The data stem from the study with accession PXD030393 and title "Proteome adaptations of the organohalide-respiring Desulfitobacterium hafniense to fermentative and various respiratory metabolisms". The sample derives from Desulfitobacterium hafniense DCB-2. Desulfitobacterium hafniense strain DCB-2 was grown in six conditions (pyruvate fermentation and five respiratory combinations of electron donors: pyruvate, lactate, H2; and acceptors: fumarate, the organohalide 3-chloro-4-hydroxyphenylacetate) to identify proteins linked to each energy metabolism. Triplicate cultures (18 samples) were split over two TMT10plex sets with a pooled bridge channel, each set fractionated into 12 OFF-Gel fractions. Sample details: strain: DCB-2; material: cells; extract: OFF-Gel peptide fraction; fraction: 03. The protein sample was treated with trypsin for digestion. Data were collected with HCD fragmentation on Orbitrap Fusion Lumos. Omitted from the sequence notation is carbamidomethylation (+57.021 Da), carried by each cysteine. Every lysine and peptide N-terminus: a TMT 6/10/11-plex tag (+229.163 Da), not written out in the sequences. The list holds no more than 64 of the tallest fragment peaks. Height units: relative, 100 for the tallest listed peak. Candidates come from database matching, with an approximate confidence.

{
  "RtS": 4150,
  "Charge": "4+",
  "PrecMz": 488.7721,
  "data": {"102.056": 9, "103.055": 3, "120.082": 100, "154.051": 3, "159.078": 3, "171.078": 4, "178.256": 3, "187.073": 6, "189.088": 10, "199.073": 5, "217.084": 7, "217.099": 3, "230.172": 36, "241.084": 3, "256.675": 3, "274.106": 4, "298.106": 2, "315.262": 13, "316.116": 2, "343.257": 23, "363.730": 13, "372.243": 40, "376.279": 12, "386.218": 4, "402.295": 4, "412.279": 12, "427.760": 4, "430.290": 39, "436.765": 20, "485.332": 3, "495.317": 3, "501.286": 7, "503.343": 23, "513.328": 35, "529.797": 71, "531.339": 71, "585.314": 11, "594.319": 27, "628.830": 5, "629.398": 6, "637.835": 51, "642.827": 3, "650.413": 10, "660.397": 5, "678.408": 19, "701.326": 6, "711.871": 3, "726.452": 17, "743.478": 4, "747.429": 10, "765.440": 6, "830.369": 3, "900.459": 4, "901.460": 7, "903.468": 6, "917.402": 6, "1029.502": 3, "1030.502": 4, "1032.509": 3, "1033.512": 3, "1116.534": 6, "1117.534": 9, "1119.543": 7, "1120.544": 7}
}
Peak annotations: 120.08: F immonium, 531.34: b3, 529.80: y7++, 637.84: y9++, 372.24: y4++, 430.29: b2, 230.17: intact tag, 513.33: b3-H2O, 594.32: y8++, 503.34: a3, 343.26: b1, 436.77: y5++, 678.41: b4, 726.45: y4-NH3, 315.26: a1, 363.73: y4-NH3++, 376.28: y1, 412.28: b2-H2O, 585.31: y8-H2O++, 747.43: b5-H2O, 189.09: internal-ST, 650.41: a4, 102.06: E immonium, 217.08: internal-SE, 501.29: y6++, 187.07: internal-EG, 765.44: b5, 629.40: y3-NH3, 660.40: b4-H2O, 199.07: internal-SE-H2O, 628.83: y9-H2O++, 402.30: a2, 427.76: y5-H2O++, 171.08: internal-ST-H2O, 274.11: internal-SEG, 743.48: y4, 159.08: internal-EG-CO, 298.11: internal-EGE-H2O, 316.12: internal-EGE
Proposed peptide: ISTFSEGEEPNRK
Est. probability: 99%
Molecular formula: C79[13C]8H140N20[15N]2O28; Theoretical neutral mass: 1951.0417 Da; Intensity explained: 88%; Bonds covered: 10 of 12; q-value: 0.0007